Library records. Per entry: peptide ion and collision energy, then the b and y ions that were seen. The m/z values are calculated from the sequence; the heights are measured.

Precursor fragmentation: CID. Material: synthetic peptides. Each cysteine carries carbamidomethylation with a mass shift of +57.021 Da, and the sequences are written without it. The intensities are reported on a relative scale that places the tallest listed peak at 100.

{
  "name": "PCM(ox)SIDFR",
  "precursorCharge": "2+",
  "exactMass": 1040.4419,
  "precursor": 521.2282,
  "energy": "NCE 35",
  "mass": [175.119, 258.091, 322.187, 392.687, 405.126, 437.214, 472.702, 492.158, 550.298, 605.242, 637.330, 720.269, 784.366, 867.338, 944.396],
  "rel": [1, 6, 100, 1, 4, 3, 7, 3, 1, 2, 6, 83, 12, 1, 3],
  "annotation": ["y1", "b2", "y2", "y6 2+", "b3", "y3", "y7 2+", "b4", "y4", "b5", "y5", "b6", "y6", "b7", "y7"]
}

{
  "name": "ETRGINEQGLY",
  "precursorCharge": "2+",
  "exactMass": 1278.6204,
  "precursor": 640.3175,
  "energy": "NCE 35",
  "mass": [182.081, 231.098, 279.156, 336.177, 400.698, 444.220, 480.245, 525.272, 549.781, 557.304, 575.796, 609.288, 671.347, 723.331, 800.390, 836.415, 893.436, 928.448, 985.470, 1049.537, 1098.554, 1150.585],
  "rel": [3, 1, 1, 1, 2, 1, 10, 2, 100, 21, 1, 7, 16, 11, 16, 1, 5, 27, 25, 2, 16, 1],
  "annotation": ["y1", "b2", "b5 2+", "b6 2+", "b7 2+", "b4", "y4", "y9 2+", "b10 2+", "b5", "y10 2+", "y5", "b6", "y6", "b7", "y7", "y8", "b8", "b9", "y9", "b10", "y10"]
}

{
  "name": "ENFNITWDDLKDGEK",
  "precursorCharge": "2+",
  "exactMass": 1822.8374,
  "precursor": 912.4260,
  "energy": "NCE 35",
  "mass": [276.155, 333.177, 391.161, 448.204, 460.222, 505.204, 553.262, 576.299, 603.786, 618.288, 660.328, 688.828, 689.383, 717.349, 719.336, 746.341, 790.883, 804.410, 839.373, 847.905, 905.415, 919.437, 1020.442, 1105.516, 1135.469, 1206.564, 1248.553, 1319.648, 1376.648, 1433.691, 1491.675, 1548.697, 1580.759, 1677.739, 1694.802],
  "rel": [1, 9, 1, 10, 1, 4, 1, 6, 3, 10, 2, 1, 18, 8, 4, 1, 22, 22, 5, 14, 1, 17, 2, 36, 5, 100, 3, 12, 1, 8, 12, 1, 1, 4, 1],
  "annotation": ["y2", "y3", "b3", "y4", "y8 2+", "b4", "y9 2+", "y5", "y10 2+", "b5", "y11 2+", "b11 2+", "y6", "y12 2+", "b6", "b12 2+", "y13 2+", "y7", "b14 2+", "y14 2+", "b7", "y8", "b8", "y9", "b9", "y10", "b10", "y11", "b11", "y12", "b12", "b13", "y13", "b14", "y14"]
}

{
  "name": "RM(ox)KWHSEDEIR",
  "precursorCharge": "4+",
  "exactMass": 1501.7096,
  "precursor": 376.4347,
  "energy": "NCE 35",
  "mass": [144.605, 144.751, 152.576, 175.119, 206.778, 209.126, 252.464, 266.640, 281.475, 288.203, 295.807, 304.144, 309.663, 324.489, 331.161, 362.831, 378.192, 400.532, 405.845, 417.246, 421.708, 432.239, 443.207, 443.540, 449.543, 486.229, 532.273, 536.246, 543.743, 600.294, 608.264, 618.318, 661.315, 664.806, 748.347, 755.377, 885.406],
  "rel": [2, 2, 1, 24, 1, 1, 5, 6, 6, 89, 2, 4, 13, 44, 2, 100, 4, 16, 44, 30, 10, 4, 6, 6, 5, 16, 46, 10, 43, 4, 23, 1, 3, 1, 1, 1, 1],
  "annotation": ["y2 2+", "b3 3+", "b2 2+", "y1", "b4 3+", "y3 2+", "b5 3+", "y4 2+", "b6 3+", "y2", "y7 3+", "b2", "b4 2+", "b7 3+", "y5 2+", "b8 3+", "b5 2+", "y9 3+", "b9 3+", "y3", "b6 2+", "b3", "y7 2+", "b10 3+", "y10 3+", "b7 2+", "y4", "y8 2+", "b8 2+", "y9 2+", "b9 2+", "b4", "y5", "b10 2+", "y6", "b5", "y7"]
}

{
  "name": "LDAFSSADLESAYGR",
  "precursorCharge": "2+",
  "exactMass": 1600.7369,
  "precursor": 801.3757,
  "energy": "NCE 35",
  "mass": [229.118, 232.140, 300.155, 395.204, 398.203, 447.224, 466.241, 491.235, 534.256, 553.273, 578.267, 621.288, 651.802, 682.315, 687.320, 692.325, 744.834, 795.400, 807.352, 910.427, 920.436, 981.464, 1049.479, 1068.496, 1136.511, 1155.528, 1207.548, 1302.596, 1370.611, 1373.633, 1427.633, 1488.660],
  "rel": [3, 7, 17, 40, 3, 16, 25, 3, 11, 75, 3, 13, 28, 75, 47, 29, 12, 31, 3, 97, 21, 63, 26, 73, 10, 100, 21, 13, 20, 4, 3, 1],
  "annotation": ["b2", "y2", "b3", "y3", "y7 2+", "b4", "y4", "y9 2+", "b5", "y5", "y11 2+", "b6", "y12 2+", "y6", "y13 2+", "b7", "y14 2+", "y7", "b8", "y8", "b9", "y9", "b10", "y10", "b11", "y11", "b12", "y12", "b13", "y13", "b14", "y14"]
}